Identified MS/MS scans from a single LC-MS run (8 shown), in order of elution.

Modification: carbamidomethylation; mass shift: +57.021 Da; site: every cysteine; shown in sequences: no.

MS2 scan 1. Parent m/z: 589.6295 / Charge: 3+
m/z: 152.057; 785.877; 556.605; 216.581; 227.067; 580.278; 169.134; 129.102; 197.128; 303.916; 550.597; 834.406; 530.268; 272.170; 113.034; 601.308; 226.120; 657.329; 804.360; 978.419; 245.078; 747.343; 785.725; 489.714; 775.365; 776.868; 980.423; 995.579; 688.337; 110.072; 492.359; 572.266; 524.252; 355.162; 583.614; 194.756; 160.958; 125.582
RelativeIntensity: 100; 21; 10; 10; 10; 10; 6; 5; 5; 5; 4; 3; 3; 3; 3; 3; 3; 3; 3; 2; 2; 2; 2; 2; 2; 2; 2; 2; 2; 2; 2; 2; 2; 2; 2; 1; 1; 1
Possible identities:
#1 VPPEGPKDTASSANGPSR - highly likely
Theoretical neutral mass: 1765.8595 Da; Bonds covered: 6 of 17; Protein's organism: Mus musculus
Ions assigned: a2 (169.13), b2 (197.13), y16^3 (524.25), y5 (530.27), y17^3 (556.61), y6 (601.31), y7 (688.34), y8 (775.37), y16-H2O^2 (776.87), y16^2 (785.88), y17^2 (834.41)

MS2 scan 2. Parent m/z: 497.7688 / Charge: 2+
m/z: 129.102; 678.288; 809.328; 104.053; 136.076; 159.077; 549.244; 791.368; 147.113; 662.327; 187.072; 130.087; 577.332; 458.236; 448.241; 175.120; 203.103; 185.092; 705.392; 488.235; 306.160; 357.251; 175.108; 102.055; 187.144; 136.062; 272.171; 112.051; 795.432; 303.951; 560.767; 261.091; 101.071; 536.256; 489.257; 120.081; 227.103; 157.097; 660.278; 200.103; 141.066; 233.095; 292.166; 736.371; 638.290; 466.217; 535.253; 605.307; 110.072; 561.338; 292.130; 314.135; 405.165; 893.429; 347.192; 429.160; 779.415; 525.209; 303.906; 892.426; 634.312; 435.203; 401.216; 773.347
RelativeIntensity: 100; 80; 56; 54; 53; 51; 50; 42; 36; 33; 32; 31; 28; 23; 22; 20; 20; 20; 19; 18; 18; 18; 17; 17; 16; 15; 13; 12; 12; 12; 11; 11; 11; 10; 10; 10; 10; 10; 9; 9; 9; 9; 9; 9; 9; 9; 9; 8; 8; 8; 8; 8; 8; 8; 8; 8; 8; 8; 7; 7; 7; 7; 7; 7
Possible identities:
#1 DGGTGHIPLK - highly likely
Theoretical neutral mass: 993.5243 Da; Bonds covered: 3 of 9; Protein's organism: Mus musculus
Ions assigned: immonium H (110.07), y1-H2O (129.10), y1-NH3 (130.09), y1 (147.11), y3 (357.25), precursor-NH3^2 (489.26), b6 (525.21), b7 (638.29)
Likely interfering peptide: DAMENEMR (2+), giving y1 (175.12), b2 (187.07), y2 (306.16), y3 (435.20), y4 (549.24), y5 (678.29), y6 (809.33)

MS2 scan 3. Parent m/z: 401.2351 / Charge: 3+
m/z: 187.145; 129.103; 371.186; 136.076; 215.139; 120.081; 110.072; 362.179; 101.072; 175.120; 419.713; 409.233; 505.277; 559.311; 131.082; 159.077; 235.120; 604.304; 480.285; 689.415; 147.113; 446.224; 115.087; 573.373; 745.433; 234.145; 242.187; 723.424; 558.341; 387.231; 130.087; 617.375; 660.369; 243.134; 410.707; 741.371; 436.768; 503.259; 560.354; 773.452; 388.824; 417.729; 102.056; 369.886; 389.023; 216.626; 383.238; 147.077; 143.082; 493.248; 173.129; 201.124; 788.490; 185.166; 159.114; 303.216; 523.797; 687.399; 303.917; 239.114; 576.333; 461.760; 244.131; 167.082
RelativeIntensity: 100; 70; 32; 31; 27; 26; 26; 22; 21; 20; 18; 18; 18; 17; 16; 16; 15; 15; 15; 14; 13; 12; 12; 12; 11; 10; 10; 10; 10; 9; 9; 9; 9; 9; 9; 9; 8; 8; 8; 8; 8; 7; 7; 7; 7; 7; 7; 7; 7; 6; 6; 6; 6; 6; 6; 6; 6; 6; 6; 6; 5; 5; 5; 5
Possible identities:
#1 LETLQSQVKR - highly likely
Theoretical neutral mass: 1200.6826 Da; Bonds covered: 5 of 9; Protein's organism: Mus musculus
Ions assigned: immonium Q (101.07), immonium E (102.06), y1 (175.12), a2 (215.14), b2 (243.13), y2 (303.22), y8^2 (480.29), y5 (617.38), y6 (745.43)

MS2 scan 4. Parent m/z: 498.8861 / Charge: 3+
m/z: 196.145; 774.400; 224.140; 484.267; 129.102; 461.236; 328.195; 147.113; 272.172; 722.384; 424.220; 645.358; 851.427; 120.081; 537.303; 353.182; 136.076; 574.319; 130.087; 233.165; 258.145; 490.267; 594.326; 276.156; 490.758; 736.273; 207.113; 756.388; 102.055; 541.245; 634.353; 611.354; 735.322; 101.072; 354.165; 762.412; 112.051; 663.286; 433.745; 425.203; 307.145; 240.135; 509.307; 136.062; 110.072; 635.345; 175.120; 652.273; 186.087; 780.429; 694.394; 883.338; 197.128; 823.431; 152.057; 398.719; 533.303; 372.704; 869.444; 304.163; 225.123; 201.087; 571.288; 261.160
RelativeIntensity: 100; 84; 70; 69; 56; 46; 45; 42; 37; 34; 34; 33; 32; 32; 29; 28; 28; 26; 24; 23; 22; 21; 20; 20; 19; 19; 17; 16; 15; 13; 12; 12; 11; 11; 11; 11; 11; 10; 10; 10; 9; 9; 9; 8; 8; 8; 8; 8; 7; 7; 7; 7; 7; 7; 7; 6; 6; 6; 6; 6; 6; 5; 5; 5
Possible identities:
#1 NYRDNYQSFCK - highly likely
Theoretical neutral mass: 1493.6358 Da; Bonds covered: 4 of 10; Protein's organism: Mus musculus
Ions assigned: immonium Q (101.07), immonium F (120.08), y1-H2O (129.10), y1-NH3 (130.09), immonium Y (136.08), y1 (147.11), y2 (307.15), y4 (541.25), y5-NH3 (652.27), b5 (663.29)

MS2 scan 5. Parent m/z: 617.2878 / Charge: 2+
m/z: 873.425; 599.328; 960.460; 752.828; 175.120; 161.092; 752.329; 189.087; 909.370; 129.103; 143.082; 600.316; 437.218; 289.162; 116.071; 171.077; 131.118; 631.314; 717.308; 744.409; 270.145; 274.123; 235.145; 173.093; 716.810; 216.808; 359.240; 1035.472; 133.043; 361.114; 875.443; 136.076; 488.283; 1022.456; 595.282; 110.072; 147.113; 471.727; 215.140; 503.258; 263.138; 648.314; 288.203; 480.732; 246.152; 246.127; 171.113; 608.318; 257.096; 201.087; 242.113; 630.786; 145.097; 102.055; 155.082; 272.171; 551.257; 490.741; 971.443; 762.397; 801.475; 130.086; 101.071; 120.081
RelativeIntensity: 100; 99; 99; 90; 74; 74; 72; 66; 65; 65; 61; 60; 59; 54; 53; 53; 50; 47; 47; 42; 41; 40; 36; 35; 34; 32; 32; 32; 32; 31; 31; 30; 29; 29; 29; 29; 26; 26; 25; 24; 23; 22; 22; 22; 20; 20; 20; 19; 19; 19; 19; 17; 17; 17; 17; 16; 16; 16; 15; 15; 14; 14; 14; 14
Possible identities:
#1 LCSPQCAEIR - almost certain
Theoretical neutral mass: 1232.5642 Da; Bonds covered: 6 of 9; Protein's organism: Mus musculus
Ions assigned: immonium Q (101.07), immonium E (102.06), immonium C(cam) (133.04), y1 (175.12), a2 (246.13), b2 (274.12), y2 (288.20), y7^2 (437.22), y8-H2O^2 (471.73), y8^2 (480.73), y4 (488.28), y5 (648.31), y7 (873.43), y8 (960.46)
Likely interfering peptide: AECMLQQAER (2+), giving b2 (201.09), y4 (503.26), y5 (631.31), y7 (875.44), y8 (1035.47)

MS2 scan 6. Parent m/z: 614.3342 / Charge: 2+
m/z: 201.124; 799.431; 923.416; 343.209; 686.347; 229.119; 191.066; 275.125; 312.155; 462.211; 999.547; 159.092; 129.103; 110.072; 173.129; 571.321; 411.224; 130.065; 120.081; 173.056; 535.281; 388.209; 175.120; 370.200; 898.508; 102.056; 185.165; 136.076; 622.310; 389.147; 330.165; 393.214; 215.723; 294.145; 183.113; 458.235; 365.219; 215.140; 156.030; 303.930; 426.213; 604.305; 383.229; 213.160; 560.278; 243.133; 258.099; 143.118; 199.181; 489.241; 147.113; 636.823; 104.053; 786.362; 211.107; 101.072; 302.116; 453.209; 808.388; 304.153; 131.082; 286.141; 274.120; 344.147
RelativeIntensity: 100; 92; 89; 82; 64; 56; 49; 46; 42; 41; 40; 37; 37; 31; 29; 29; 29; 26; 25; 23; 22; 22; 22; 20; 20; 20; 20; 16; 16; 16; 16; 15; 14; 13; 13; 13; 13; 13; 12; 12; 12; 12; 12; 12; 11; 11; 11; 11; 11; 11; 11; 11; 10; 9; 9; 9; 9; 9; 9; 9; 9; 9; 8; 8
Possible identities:
#1 EVTVLDLDPAR - almost certain
Theoretical neutral mass: 1226.6507 Da; Bonds covered: 8 of 10
Ions assigned: a1 (102.06), y1 (175.12), VL-CO internal (185.17), a2 (201.12), b2-H2O (211.11), VL internal (213.16), b2 (229.12), b3-H2O (312.16), b3 (330.17), y3 (343.21), DLD internal (344.15), b4-H2O (411.22), y4 (458.24), y5 (571.32), y6 (686.35), y7 (799.43), y8 (898.51), y9 (999.55)

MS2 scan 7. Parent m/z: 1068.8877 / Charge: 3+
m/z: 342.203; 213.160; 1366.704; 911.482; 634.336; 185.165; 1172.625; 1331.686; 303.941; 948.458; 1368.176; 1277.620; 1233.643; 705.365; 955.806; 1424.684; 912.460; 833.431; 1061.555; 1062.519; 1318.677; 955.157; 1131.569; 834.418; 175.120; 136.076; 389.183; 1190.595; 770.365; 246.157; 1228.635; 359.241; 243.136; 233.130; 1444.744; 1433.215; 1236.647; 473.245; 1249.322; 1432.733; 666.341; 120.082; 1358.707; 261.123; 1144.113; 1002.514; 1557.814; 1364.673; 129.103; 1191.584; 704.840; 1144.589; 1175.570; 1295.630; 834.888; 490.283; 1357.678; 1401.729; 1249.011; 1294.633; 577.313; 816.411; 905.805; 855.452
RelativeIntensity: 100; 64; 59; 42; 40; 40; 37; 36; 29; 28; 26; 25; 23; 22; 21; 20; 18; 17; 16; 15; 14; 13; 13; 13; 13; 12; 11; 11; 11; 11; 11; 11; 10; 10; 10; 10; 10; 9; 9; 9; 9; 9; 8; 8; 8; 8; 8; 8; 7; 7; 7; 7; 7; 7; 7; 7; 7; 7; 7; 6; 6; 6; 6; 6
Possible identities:
#1 VLEMPYQGGELSMVILLPKDIEDESTGLK - highly likely
Theoretical neutral mass: 3203.6346 Da; Bonds covered: 11 of 28; Protein's organism: Mus musculus
Ions assigned: y1-H2O (129.10), immonium Y (136.08), a2 (185.17), b2 (213.16), PY-CO internal (233.13), LE internal (243.14), PY internal (261.12), b3 (342.20), PYQ internal (389.18), b4 (473.25), y6 (634.34), y12^2 (666.34), y26^3 (955.16), y21^2 (1144.11), y22^2 (1172.63), b22^2 (1228.64), y23^2 (1236.65), b23-NH3^2 (1277.62), y12 (1331.69), y25-H2O^2 (1357.68), y25^2 (1366.70), y13 (1444.74), y14 (1557.81)

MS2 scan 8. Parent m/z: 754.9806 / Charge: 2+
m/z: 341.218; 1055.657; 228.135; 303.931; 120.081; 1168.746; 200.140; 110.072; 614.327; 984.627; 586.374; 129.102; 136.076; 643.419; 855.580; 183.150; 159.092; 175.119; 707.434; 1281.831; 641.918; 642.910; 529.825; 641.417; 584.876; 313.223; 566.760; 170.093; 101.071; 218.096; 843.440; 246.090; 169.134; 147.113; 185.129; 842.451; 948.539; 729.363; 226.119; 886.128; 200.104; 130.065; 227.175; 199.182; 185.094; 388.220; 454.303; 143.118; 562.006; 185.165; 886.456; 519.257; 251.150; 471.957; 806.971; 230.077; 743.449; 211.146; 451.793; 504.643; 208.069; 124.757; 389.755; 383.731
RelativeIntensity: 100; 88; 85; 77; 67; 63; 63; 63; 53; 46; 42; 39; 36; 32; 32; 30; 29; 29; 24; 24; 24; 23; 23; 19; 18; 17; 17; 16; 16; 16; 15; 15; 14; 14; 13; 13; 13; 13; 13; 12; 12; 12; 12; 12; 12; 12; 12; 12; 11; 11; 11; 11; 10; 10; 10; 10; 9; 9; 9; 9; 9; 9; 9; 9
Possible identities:
#1 NLLLAEVINIIKR - almost certain
Theoretical neutral mass: 1507.9450 Da; Bonds covered: 7 of 12; Protein's organism: Mus musculus
Ions assigned: y1 (175.12), a2 (200.14), b2 (228.14), a3 (313.22), b3 (341.22), b4 (454.30), y10^2 (584.88), y11^2 (641.42), y11^2 13C (641.92), y5 (643.42), y7 (855.58), y8 (984.63), y9 (1055.66), y10 (1168.75), y11 (1281.83)

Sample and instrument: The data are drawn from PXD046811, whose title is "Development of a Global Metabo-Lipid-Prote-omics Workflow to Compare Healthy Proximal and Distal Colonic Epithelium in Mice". The analysed material came from Mus musculus. The sample: genotype: wild type; health: healthy. Proteolysis: trypsin. MS2 spectra: HCD, acquired on Q Exactive HF-X.